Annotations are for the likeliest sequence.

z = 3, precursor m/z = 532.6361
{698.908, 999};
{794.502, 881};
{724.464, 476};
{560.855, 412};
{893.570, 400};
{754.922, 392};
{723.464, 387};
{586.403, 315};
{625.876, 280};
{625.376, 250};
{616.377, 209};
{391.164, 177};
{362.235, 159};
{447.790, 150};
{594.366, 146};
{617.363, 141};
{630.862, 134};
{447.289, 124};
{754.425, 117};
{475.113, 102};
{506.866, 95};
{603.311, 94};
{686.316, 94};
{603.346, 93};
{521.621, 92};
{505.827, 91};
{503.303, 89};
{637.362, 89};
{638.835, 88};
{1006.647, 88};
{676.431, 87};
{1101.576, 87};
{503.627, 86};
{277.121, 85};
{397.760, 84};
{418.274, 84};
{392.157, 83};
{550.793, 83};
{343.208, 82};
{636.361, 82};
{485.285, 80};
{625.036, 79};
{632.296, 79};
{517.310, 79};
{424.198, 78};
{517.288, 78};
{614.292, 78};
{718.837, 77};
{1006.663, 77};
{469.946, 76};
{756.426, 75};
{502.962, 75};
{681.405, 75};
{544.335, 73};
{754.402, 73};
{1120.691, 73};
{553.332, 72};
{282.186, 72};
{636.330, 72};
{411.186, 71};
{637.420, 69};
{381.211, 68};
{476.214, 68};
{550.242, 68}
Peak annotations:
m/z 586.40: y4
m/z 723.46: y5
m/z 362.24: y5++
m/z 794.50: y6
m/z 397.76: y6++
m/z 893.57: y7
m/z 447.29: y7++
m/z 1006.65: y8
m/z 1120.69: y9
m/z 560.86: y9++
m/z 625.38: y10++
m/z 698.91: y11++
m/z 476.21: b4
m/z 343.21: y2-NH3
m/z 754.43: y12-NH3++
m/z 686.32: b6-NH3
m/z 277.12: internal FE
m/z 391.16: internal FEN
m/z 625.88: y10++ 13C
Possible peptides:
#1 AQFENLVAHLIK[Carbamidomethyl]R - likely

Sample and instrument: In terms of species, the sample is from Adineta vaga. Experimental condition: material: whole animal soluble protein extract. Proteolytic enzyme: trypsin. Measured on timsTOF Pro.